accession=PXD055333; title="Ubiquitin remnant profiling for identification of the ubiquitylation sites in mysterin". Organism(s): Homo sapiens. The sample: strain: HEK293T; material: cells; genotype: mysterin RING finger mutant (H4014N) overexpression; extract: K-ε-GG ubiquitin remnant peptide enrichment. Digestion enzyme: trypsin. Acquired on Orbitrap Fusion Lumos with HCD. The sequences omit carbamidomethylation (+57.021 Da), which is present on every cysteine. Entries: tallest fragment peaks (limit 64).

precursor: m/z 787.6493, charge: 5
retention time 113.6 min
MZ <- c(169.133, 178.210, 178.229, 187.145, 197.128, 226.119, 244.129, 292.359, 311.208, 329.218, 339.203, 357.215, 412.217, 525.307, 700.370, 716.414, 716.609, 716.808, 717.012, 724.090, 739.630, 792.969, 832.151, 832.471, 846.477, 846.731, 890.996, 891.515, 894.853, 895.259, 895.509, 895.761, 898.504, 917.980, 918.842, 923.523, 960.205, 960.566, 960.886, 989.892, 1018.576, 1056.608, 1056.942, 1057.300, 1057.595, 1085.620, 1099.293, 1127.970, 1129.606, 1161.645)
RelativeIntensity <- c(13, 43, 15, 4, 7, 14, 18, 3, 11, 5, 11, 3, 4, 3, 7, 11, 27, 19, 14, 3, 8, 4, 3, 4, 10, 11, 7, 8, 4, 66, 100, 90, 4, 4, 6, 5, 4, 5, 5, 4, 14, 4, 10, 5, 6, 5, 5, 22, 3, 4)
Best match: AATIPVSQISTIAGSKLKEIFDKIHSLLSGKPVQSGGR
Reliability: 0.60
Annotation:
226.119	b3-H2O
244.129	b3
329.218	a4
339.203	b4-H2O
357.215	b4
700.370	y7
832.471	y16^2
846.477	y23^3
1018.576	y29^3
1085.620	y11
1127.970	y32^3